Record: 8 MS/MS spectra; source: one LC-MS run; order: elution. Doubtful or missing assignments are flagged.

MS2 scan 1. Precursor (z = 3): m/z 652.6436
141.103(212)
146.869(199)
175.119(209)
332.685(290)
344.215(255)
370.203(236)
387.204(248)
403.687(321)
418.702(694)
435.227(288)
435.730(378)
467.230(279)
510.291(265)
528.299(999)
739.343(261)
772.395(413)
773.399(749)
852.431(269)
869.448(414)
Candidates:
#1 [TMT6plex]-NTT[Phospho]PTGAAPPAGM[Oxidation]TSTR 0.70
#2 [TMT6plex]-NT[Phospho]TPTGAAPPAGM[Oxidation]TSTR 0.15
The site of the modification is ambiguous.
Peaks accounted for, taking the likeliest candidate:
141.103(212) [unassigned]
146.869(199) [unassigned]
175.119(209) [y1]
332.685(290) [unassigned]
344.215(255) [b1]
370.203(236) [unassigned]
387.204(248) [unassigned]
403.687(321) [unassigned]
418.702(694) [y8^2]
435.227(288) [y9-CH4SO^2]
435.730(378) [unassigned]
467.230(279) [y9^2]
510.291(265) [unassigned]
528.299(999) [b3-H3PO4]
739.343(261) [y7]
772.395(413) [y8-CH4SO]
773.399(749) [unassigned]
852.431(269) [unassigned]
869.448(414) [y9-CH4SO]

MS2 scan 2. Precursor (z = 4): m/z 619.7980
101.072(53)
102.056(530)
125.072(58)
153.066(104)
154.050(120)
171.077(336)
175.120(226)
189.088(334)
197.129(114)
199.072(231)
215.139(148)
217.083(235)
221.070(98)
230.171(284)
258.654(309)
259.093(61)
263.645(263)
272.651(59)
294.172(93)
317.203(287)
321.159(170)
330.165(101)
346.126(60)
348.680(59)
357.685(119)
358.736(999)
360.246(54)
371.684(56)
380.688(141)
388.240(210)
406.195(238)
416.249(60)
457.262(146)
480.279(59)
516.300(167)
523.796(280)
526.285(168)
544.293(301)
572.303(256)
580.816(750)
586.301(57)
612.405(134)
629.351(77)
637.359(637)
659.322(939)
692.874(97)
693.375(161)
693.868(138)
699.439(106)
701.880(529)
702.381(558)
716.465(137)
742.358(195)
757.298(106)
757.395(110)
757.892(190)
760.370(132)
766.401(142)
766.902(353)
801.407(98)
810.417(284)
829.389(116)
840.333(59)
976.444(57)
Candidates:
#1 [TMT6plex]-SAS[Phospho]SDTSEELNSQDSPK[TMT6plex]R 0.75
#2 [TMT6plex]-SASS[Phospho]DTSEELNSQDSPK[TMT6plex]R 0.20
The site of the modification is ambiguous.
Peaks accounted for, taking the likeliest candidate:
101.072(53) [imm Q]
102.056(530) [imm E]
125.072(58) [unassigned]
153.066(104) [unassigned]
154.050(120) [unassigned]
171.077(336) [int(TS-H2O)]
175.120(226) [y1]
189.088(334) [int(TS)]
197.129(114) [unassigned]
199.072(231) [int(DT-H2O)]
215.139(148) [unassigned]
217.083(235) [int(DT)]
221.070(98) [unassigned]
230.171(284) [intact tag]
258.654(309) [unassigned]
259.093(61) [int(EE)]
263.645(263) [unassigned]
272.651(59) [unassigned]
294.172(93) [unassigned]
317.203(287) [b1]
321.159(170) [unassigned]
330.165(101) [unassigned]
346.126(60) [int(SEE)]
348.680(59) [unassigned]
357.685(119) [unassigned]
358.736(999) [y4^2]
360.246(54) [a2]
371.684(56) [unassigned]
380.688(141) [unassigned]
388.240(210) [b2]
406.195(238) [unassigned]
416.249(60) [y5^2]
457.262(146) [b3-H3PO4]
480.279(59) [y6^2]
516.300(167) [unassigned]
523.796(280) [y7^2]
526.285(168) [unassigned]
544.293(301) [b4-H3PO4]
572.303(256) [y8-NH3^2]
580.816(750) [y8^2]
586.301(57) [unassigned]
612.405(134) [y3-NH3]
629.351(77) [unassigned]
637.359(637) [y9^2]
659.322(939) [b5-H3PO4]
692.874(97) [y10-H2O^2]
693.375(161) [y10-H2O^2 iso1]
693.868(138) [unassigned]
699.439(106) [y4-NH3]
701.880(529) [y10^2]
702.381(558) [y10^2 iso1]
716.465(137) [y4]
742.358(195) [unassigned]
757.298(106) [b5]
757.395(110) [y11-H2O^2]
757.892(190) [y11-NH3^2]
760.370(132) [b6-H3PO4]
766.401(142) [y11^2]
766.902(353) [unassigned]
801.407(98) [y12-NH3^2]
810.417(284) [unassigned]
829.389(116) [unassigned]
840.333(59) [b6-H2O]
976.444(57) [b8-H3PO4]

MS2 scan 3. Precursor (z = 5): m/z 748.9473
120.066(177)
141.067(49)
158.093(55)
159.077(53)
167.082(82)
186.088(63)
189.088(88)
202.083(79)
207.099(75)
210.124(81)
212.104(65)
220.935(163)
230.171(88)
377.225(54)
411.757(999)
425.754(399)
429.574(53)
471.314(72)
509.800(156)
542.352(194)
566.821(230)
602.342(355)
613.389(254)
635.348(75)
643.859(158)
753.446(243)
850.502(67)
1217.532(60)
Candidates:
#1 [TMT6plex]-IQAAAS[Phospho]PPANATAASDTNAGDRGQTNNAASASASNST 0.60
Peaks accounted for:
120.066(177) [y1]
141.067(49) [unassigned]
158.093(55) [unassigned]
159.077(53) [unassigned]
167.082(82) [unassigned]
186.088(63) [unassigned]
189.088(88) [y2-H2O]
202.083(79) [unassigned]
207.099(75) [y2]
210.124(81) [unassigned]
212.104(65) [unassigned]
220.935(163) [unassigned]
230.171(88) [intact tag]
377.225(54) [unassigned]
411.757(999) [unassigned]
425.754(399) [unassigned]
429.574(53) [unassigned]
471.314(72) [b2]
509.800(156) [unassigned]
542.352(194) [b3]
566.821(230) [unassigned]
602.342(355) [unassigned]
613.389(254) [b4]
635.348(75) [unassigned]
643.859(158) [unassigned]
753.446(243) [b6-H3PO4]
850.502(67) [b7-H3PO4]
1217.532(60) [unassigned]

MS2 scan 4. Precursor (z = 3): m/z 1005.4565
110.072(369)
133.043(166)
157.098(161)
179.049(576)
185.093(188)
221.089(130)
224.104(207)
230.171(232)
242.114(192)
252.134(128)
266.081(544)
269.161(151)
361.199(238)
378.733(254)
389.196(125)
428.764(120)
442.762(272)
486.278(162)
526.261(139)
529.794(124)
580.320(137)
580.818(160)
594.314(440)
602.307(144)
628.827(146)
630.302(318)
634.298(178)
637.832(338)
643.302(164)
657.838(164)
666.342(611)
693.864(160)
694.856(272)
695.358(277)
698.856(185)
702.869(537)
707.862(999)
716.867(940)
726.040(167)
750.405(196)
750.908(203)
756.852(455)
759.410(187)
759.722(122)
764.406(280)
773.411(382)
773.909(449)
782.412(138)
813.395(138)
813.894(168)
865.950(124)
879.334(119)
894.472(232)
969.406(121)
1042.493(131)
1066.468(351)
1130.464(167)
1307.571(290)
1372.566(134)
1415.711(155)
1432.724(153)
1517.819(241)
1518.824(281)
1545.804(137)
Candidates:
#1 [TMT6plex]-SRTLS[Phospho]QSSESGTLPSGPPGHTM[Oxidation]EVSC[Carbamidomethyl] 0.70
#2 [TMT6plex]-S[Phospho]RTLSQSSESGTLPSGPPGHTM[Oxidation]EVSC[Carbamidomethyl] 0.25
The site of the modification is ambiguous.
Peaks accounted for, taking the likeliest candidate:
110.072(369) [imm H]
133.043(166) [imm C(cam)]
157.098(161) [int(PS-CO)]
179.049(576) [y1]
185.093(188) [int(PS)]
221.089(130) [unassigned]
224.104(207) [int(PSG-H2O)]
230.171(232) [intact tag]
242.114(192) [int(PSG)]
252.134(128) [int(GPP)]
266.081(544) [y2]
269.161(151) [unassigned]
361.199(238) [unassigned]
378.733(254) [b5-H3PO4^2]
389.196(125) [int(PPGH)]
428.764(120) [unassigned]
442.762(272) [b6-H3PO4^2]
486.278(162) [b7-H3PO4^2]
526.261(139) [b7-H2O^2]
529.794(124) [b8-H3PO4^2]
580.320(137) [unassigned]
580.818(160) [unassigned]
594.314(440) [b9-H3PO4^2]
602.307(144) [unassigned]
628.827(146) [unassigned]
630.302(318) [unassigned]
634.298(178) [b9-H2O^2]
637.832(338) [b10-H3PO4^2]
643.302(164) [b9^2]
657.838(164) [unassigned]
666.342(611) [b11-H3PO4^2]
693.864(160) [unassigned]
694.856(272) [unassigned]
695.358(277) [unassigned]
698.856(185) [unassigned]
702.869(537) [unassigned]
707.862(999) [unassigned]
716.867(940) [b12-H3PO4^2]
726.040(167) [unassigned]
750.405(196) [unassigned]
750.908(203) [unassigned]
756.852(455) [b12-H2O^2]
759.410(187) [unassigned]
759.722(122) [unassigned]
764.406(280) [unassigned]
773.411(382) [b13-H3PO4^2]
773.909(449) [b13-H3PO4^2 iso1]
782.412(138) [unassigned]
813.395(138) [b13-H2O^2]
813.894(168) [b13-H2O^2 iso1]
865.950(124) [unassigned]
879.334(119) [y7]
894.472(232) [unassigned]
969.406(121) [y9-CH4SO]
1042.493(131) [unassigned]
1066.468(351) [y10-CH4SO]
1130.464(167) [y10]
1307.571(290) [y13-CH4SO]
1372.566(134) [unassigned]
1415.711(155) [unassigned]
1432.724(153) [b12-H3PO4]
1517.819(241) [unassigned]
1518.824(281) [unassigned]
1545.804(137) [b13-H3PO4]

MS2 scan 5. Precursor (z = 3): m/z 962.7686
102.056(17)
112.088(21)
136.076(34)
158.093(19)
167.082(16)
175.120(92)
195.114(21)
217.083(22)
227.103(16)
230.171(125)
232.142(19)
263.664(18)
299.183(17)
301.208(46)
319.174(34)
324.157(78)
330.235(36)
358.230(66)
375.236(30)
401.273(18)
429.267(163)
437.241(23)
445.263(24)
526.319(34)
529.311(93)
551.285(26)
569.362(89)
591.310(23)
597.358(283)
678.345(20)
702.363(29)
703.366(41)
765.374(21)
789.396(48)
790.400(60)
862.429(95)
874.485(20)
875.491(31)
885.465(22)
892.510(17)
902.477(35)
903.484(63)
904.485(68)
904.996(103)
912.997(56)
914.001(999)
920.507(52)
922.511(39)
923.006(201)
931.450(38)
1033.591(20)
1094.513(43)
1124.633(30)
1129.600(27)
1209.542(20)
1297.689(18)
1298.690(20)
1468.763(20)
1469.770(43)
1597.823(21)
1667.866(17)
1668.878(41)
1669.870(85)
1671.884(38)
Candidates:
#1 [TMT6plex]-AQPAPPELNSESEDYS[Phospho]PSSSETVR 0.99
Mods: a TMT 6/10/11-plex tag on the N-terminus and phosphorylation on S16; Formula: C115[13C]4H186N30[15N]O50P; Cleavages seen: 12 of 23; Order not fixed by the main ion series: P5-E7, N9-S16, S20-E21, T22-V23
Peaks accounted for:
102.056(17) [imm E]
112.088(21) [imm R-NH3]
136.076(34) [imm Y]
158.093(19) [y1-NH3]
167.082(16) [unassigned]
175.120(92) [y1]
195.114(21) [unassigned]
217.083(22) [unassigned]
227.103(16) [unassigned]
230.171(125) [intact tag]
232.142(19) [unassigned]
263.664(18) [unassigned]
299.183(17) [unassigned]
301.208(46) [b1]
319.174(34) [unassigned]
324.157(78) [int(PPE)]
330.235(36) [unassigned]
358.230(66) [unassigned]
375.236(30) [y3]
401.273(18) [a2]
429.267(163) [b2]
437.241(23) [int(PPEL)]
445.263(24) [unassigned]
526.319(34) [b3]
529.311(93) [unassigned]
551.285(26) [int(PPELN)]
569.362(89) [a4]
591.310(23) [y5]
597.358(283) [b4]
678.345(20) [y6]
702.363(29) [unassigned]
703.366(41) [unassigned]
765.374(21) [y7]
789.396(48) [unassigned]
790.400(60) [unassigned]
862.429(95) [y8]
874.485(20) [unassigned]
875.491(31) [unassigned]
885.465(22) [unassigned]
892.510(17) [a7]
902.477(35) [unassigned]
903.484(63) [b7-NH3]
904.485(68) [b7-NH3 iso1]
904.996(103) [unassigned]
912.997(56) [unassigned]
914.001(999) [unassigned]
920.507(52) [b7]
922.511(39) [unassigned]
923.006(201) [unassigned]
931.450(38) [y9-H3PO4]
1033.591(20) [b8]
1094.513(43) [y10-H3PO4]
1124.633(30) [unassigned]
1129.600(27) [unassigned]
1209.542(20) [y11-H3PO4]
1297.689(18) [unassigned]
1298.690(20) [unassigned]
1468.763(20) [unassigned]
1469.770(43) [unassigned]
1597.823(21) [unassigned]
1667.866(17) [unassigned]
1668.878(41) [unassigned]
1669.870(85) [unassigned]
1671.884(38) [unassigned]

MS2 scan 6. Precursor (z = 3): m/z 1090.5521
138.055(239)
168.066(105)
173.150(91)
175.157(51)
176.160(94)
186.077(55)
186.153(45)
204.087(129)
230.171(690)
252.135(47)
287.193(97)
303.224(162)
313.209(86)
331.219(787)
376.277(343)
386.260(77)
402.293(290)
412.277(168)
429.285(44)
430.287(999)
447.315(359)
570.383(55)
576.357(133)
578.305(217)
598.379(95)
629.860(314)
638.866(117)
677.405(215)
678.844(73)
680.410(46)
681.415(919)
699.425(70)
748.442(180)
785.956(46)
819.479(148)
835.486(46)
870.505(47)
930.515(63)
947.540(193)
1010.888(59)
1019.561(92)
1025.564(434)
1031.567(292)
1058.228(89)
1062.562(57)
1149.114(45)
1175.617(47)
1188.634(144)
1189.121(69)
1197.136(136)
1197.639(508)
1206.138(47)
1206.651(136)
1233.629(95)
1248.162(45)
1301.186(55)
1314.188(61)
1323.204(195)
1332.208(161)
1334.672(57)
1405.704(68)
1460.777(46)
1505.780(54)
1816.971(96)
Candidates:
#1 [TMT6plex]-TVPAT[Phospho]PPRTGS[Phospho]PLTVATGNDQAATEAK[TMT6plex] 0.45
#2 [TMT6plex]-TVPATPPRTGS[Phospho]PLT[Phospho]VATGNDQAATEAK[TMT6plex] 0.20
#3 [TMT6plex]-TVPAT[Phospho]PPRTGSPLT[Phospho]VATGNDQAATEAK[TMT6plex] 0.15
#4 [TMT6plex]-TVPATPPRT[Phospho]GS[Phospho]PLTVATGNDQAATEAK[TMT6plex] 0.10
The site of the modification is ambiguous.
Peaks accounted for, taking the likeliest candidate:
138.055(239) [unassigned]
168.066(105) [unassigned]
173.150(91) [unassigned]
175.157(51) [unassigned]
176.160(94) [unassigned]
186.077(55) [unassigned]
186.153(45) [unassigned]
204.087(129) [unassigned]
230.171(690) [intact tag]
252.135(47) [unassigned]
287.193(97) [unassigned]
303.224(162) [a1]
313.209(86) [unassigned]
331.219(787) [b1]
376.277(343) [y1]
386.260(77) [unassigned]
402.293(290) [a2]
412.277(168) [b2-H2O]
429.285(44) [unassigned]
430.287(999) [b2]
447.315(359) [y2]
570.383(55) [a4]
576.357(133) [y3]
578.305(217) [unassigned]
598.379(95) [b4]
629.860(314) [unassigned]
638.866(117) [unassigned]
677.405(215) [y4]
678.844(73) [b11-H3PO4^2]
680.410(46) [unassigned]
681.415(919) [b5-H3PO4]
699.425(70) [unassigned]
748.442(180) [y5]
785.956(46) [unassigned]
819.479(148) [y6]
835.486(46) [unassigned]
870.505(47) [unassigned]
930.515(63) [y7-NH3]
947.540(193) [y7]
1010.888(59) [unassigned]
1019.561(92) [unassigned]
1025.564(434) [unassigned]
1031.567(292) [unassigned]
1058.228(89) [unassigned]
1062.562(57) [y8]
1149.114(45) [unassigned]
1175.617(47) [unassigned]
1188.634(144) [unassigned]
1189.121(69) [unassigned]
1197.136(136) [y22-H3PO4^2]
1197.639(508) [unassigned]
1206.138(47) [unassigned]
1206.651(136) [unassigned]
1233.629(95) [y10]
1248.162(45) [unassigned]
1301.186(55) [unassigned]
1314.188(61) [unassigned]
1323.204(195) [unassigned]
1332.208(161) [unassigned]
1334.672(57) [y11]
1405.704(68) [y12]
1460.777(46) [unassigned]
1505.780(54) [unassigned]
1816.971(96) [unassigned]

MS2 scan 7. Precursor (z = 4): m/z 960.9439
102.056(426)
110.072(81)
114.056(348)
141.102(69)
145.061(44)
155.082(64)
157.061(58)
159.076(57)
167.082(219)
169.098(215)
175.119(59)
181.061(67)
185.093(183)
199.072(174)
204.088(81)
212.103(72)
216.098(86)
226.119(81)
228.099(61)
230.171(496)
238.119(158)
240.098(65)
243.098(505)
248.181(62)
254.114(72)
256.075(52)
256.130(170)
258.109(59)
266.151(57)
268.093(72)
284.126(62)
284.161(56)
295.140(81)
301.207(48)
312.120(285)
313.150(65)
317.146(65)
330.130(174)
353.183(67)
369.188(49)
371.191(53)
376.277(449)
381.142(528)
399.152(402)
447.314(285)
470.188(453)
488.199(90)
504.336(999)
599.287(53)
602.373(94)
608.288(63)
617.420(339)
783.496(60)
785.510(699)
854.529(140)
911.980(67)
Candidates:
#1 [Acetyl]-AESSAATQS[Phospho]PSVSSSSSGAEPSALGGGGGSPGAC[Carbamidomethyl]PALGAK[TMT6plex] 0.40
#2 [Acetyl]-AESSAAT[Phospho]QSPSVSSSSSGAEPSALGGGGGSPGAC[Carbamidomethyl]PALGAK[TMT6plex] 0.05
The site of the modification is ambiguous.
Peaks accounted for, taking the likeliest candidate:
102.056(426) [imm E]
110.072(81) [unassigned]
114.056(348) [b1]
141.102(69) [int(PA-CO)]
145.061(44) [int(SG)]
155.082(64) [int(PG)]
157.061(58) [unassigned]
159.076(57) [int(SA)]
167.082(219) [int(PS-H2O)]
169.098(215) [int(PA)]
175.119(59) [unassigned]
181.061(67) [unassigned]
185.093(183) [int(PS)]
199.072(174) [unassigned]
204.088(81) [unassigned]
212.103(72) [unassigned]
216.098(86) [int(SGA)]
226.119(81) [int(PGA)]
228.099(61) [unassigned]
230.171(496) [intact tag]
238.119(158) [int(PSA-H2O)]
240.098(65) [int(GAE-H2O)]
243.098(505) [b2]
248.181(62) [unassigned]
254.114(72) [unassigned]
256.075(52) [unassigned]
256.130(170) [int(PSA)]
258.109(59) [int(GAE)]
266.151(57) [int(PSV-H2O)]
268.093(72) [unassigned]
284.126(62) [unassigned]
284.161(56) [int(PSV)]
295.140(81) [unassigned]
301.207(48) [unassigned]
312.120(285) [b3-H2O]
313.150(65) [int(SPGA)]
317.146(65) [int(SSAA)]
330.130(174) [b3]
353.183(67) [unassigned]
369.188(49) [unassigned]
371.191(53) [int(PSVS)]
376.277(449) [y1]
381.142(528) [unassigned]
399.152(402) [b4-H2O]
447.314(285) [y2]
470.188(453) [b5-H2O]
488.199(90) [b5]
504.336(999) [y3]
599.287(53) [unassigned]
602.373(94) [unassigned]
608.288(63) [unassigned]
617.420(339) [y4]
783.496(60) [unassigned]
785.510(699) [y6]
854.529(140) [unassigned]
911.980(67) [unassigned]

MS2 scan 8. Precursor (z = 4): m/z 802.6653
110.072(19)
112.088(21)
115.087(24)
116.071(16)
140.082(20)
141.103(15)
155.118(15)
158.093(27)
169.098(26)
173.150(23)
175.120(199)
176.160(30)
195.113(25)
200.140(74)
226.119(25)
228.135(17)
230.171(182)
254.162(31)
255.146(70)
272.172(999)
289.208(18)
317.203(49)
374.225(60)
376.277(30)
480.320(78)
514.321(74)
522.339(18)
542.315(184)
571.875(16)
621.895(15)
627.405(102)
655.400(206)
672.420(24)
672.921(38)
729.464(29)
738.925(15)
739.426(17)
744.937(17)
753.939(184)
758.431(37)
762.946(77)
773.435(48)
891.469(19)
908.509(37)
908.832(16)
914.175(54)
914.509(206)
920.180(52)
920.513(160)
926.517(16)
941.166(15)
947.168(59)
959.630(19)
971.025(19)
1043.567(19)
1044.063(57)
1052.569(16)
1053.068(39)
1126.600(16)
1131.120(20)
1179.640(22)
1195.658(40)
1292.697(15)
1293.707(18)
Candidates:
#1 [TMT6plex]-SGPALPPEGTLARS[Phospho]PSIDS[Phospho]IQK[TMT6plex]DPR 0.45
#2 [TMT6plex]-SGPALPPEGTLARS[Phospho]PS[Phospho]IDSIQK[TMT6plex]DPR 0.35
The site of the modification is ambiguous.
Peaks accounted for, taking the likeliest candidate:
110.072(19) [unassigned]
112.088(21) [imm R-NH3]
115.087(24) [unassigned]
116.071(16) [unassigned]
140.082(20) [unassigned]
141.103(15) [int(PA-CO)]
155.118(15) [unassigned]
158.093(27) [y1-NH3]
169.098(26) [int(PA)]
173.150(23) [unassigned]
175.120(199) [y1]
176.160(30) [unassigned]
195.113(25) [int(PP)]
200.140(74) [unassigned]
226.119(25) [int(GPA)]
228.135(17) [unassigned]
230.171(182) [intact tag]
254.162(31) [y2-H2O]
255.146(70) [y2-NH3]
272.172(999) [y2]
289.208(18) [a1]
317.203(49) [b1]
374.225(60) [b2]
376.277(30) [unassigned]
480.320(78) [unassigned]
514.321(74) [a4]
522.339(18) [unassigned]
542.315(184) [b4]
571.875(16) [unassigned]
621.895(15) [unassigned]
627.405(102) [a5]
655.400(206) [b5]
672.420(24) [unassigned]
672.921(38) [unassigned]
729.464(29) [unassigned]
738.925(15) [b13^2]
739.426(17) [b13^2 iso1]
744.937(17) [unassigned]
753.939(184) [unassigned]
758.431(37) [unassigned]
762.946(77) [unassigned]
773.435(48) [b14-H3PO4^2]
891.469(19) [unassigned]
908.509(37) [unassigned]
908.832(16) [unassigned]
914.175(54) [unassigned]
914.509(206) [unassigned]
920.180(52) [unassigned]
920.513(160) [unassigned]
926.517(16) [unassigned]
941.166(15) [unassigned]
947.168(59) [unassigned]
959.630(19) [unassigned]
971.025(19) [unassigned]
1043.567(19) [unassigned]
1044.063(57) [unassigned]
1052.569(16) [unassigned]
1053.068(39) [unassigned]
1126.600(16) [unassigned]
1131.120(20) [unassigned]
1179.640(22) [unassigned]
1195.658(40) [unassigned]
1292.697(15) [unassigned]
1293.707(18) [unassigned]

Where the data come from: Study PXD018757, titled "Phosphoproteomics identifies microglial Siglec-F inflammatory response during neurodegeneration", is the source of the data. Biological source: Mus musculus. Cleavage enzyme: trypsin. The peptide ions were fragmented by HCD.